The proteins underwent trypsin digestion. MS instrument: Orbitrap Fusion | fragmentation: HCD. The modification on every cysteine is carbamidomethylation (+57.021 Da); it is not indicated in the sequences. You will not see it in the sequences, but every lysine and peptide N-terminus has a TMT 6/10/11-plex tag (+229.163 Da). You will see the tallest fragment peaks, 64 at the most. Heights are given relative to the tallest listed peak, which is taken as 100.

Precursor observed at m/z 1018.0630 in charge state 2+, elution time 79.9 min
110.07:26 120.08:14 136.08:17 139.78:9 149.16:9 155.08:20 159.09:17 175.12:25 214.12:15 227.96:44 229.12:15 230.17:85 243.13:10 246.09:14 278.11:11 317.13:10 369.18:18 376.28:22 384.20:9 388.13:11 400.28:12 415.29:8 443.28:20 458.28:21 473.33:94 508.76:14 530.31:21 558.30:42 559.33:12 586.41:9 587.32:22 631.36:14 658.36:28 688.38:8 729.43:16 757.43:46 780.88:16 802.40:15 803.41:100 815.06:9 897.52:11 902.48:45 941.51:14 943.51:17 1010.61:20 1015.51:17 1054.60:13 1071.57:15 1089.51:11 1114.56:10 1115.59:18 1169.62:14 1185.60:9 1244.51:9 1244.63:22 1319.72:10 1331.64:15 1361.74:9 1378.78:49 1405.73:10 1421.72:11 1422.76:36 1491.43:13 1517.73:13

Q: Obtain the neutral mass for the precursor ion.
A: Neutral mass: 2034.111 Da; formula: (m/z − 1.00728) × 2.

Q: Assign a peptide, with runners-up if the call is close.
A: IDEAVWQNTYIPK
Probability: 0.99
Also possible: nothing close

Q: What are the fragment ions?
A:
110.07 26 unknown
120.08 14 unknown
136.08 17 Y immonium
139.78 9 unknown
149.16 9 unknown
155.08 20 unknown
159.09 17 W immonium
175.12 25 unknown
214.12 15 unknown
227.96 44 unknown
229.12 15 unknown
230.17 85 cleaved tag
243.13 10 unknown
246.09 14 unknown
278.11 11 unknown
317.13 10 unknown
369.18 18 unknown
376.28 22 y_1
384.20 9 unknown
388.13 11 unknown
400.28 12 unknown
415.29 8 unknown
443.28 20 unknown
458.28 21 b_2
473.33 94 y_2
508.76 14 unknown
530.31 21 unknown
558.30 42 unknown
559.33 12 a_3
586.41 9 y_3
587.32 22 b_3
631.36 14 unknown
658.36 28 b_4
688.38 8 unknown
729.43 16 a_5
757.43 46 b_5
780.88 16 unknown
802.40 15 unknown
803.41 100 unknown
815.06 9 unknown
897.52 11 unknown
902.48 45 unknown
941.51 14 unknown
943.51 17 b_6
1010.61 20 unknown
1015.51 17 unknown
1054.60 13 unknown
1071.57 15 b_7
1089.51 11 unknown
1114.56 10 unknown
1115.59 18 unknown
1169.62 14 unknown
1185.60 9 b_8
1244.51 9 unknown
1244.63 22 unknown
1319.72 10 unknown
1331.64 15 unknown
1361.74 9 unknown
1378.78 49 unknown
1405.73 10 unknown
1421.72 11 unknown
1422.76 36 unknown
1491.43 13 unknown
1517.73 13 unknown

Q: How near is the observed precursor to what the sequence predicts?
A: Calculation gives m/z 1018.0669, hence an error of -3.8 ppm.

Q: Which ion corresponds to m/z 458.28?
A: The peak at m/z 458.28 is the ion b_2, which here means the first 2 residues (ID), charge 1+.